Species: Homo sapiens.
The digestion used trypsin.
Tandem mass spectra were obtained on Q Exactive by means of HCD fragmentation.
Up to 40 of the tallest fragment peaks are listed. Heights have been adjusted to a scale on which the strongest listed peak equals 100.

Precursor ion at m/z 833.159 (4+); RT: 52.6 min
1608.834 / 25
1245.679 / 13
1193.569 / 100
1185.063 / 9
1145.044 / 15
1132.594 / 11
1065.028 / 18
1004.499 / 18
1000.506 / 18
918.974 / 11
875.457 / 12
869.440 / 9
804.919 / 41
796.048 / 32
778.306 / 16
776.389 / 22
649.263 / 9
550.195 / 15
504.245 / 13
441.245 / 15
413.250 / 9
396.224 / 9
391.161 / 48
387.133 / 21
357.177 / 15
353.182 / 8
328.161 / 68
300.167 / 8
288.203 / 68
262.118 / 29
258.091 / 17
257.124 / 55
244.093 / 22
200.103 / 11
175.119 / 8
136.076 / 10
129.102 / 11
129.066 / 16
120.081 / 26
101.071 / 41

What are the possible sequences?
GAQAIFNELPC[Carbamidomethyl]EYVEPHELKEVSQTGDLR
Match probability: 99%

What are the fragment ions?
101.071 [a2]; 120.081 [imm. F]; 129.066 [b2]; 136.076 [imm. Y]; 175.119 [y1]; 200.103 [int(AQ)]; 244.093 [int(NE)]; 257.124 [b3]; 258.091 [int(PC[Carbamidomethyl])]; 262.118 [int(FN)]; 288.203 [y2]; 300.167 [a4]; 328.161 [b4]; 357.177 [int(NEL)]; 387.133 [int(PC[Carbamidomethyl]E)]; 391.161 [int(FNE)]; 413.250 [a5]; 441.245 [b5]; 504.245 [int(IFNE)]; 550.195 [int(PC[Carbamidomethyl]EY)]; 649.263 [int(PC[Carbamidomethyl]EYV)]; 776.389 [y7]; 778.306 [int(PC[Carbamidomethyl]EYVE)]; 796.048 [y20+++]; 804.919 [y14++]; 869.440 [y15++]; 875.457 [y8]; 918.974 [y16++]; 1000.506 [y17++]; 1004.499 [y9]; 1065.028 [y18++]; 1132.594 [y10]; 1145.044 [y19++]; 1185.063 [y20-NH3++]; 1193.569 [y20++]; 1245.679 [y11]; 1608.834 [y14]

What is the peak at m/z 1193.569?
m/z 1193.569 is y20++: the last 20 residues (PCEYVEPHELKEVSQTGDLR), charge 2+.

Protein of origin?
Alpha-aminoadipic semialdehyde synthase, mitochondrial (AASS, Q9UDR5), residues 230 to 258.

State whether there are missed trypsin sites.
Count: 1. Location: after K20.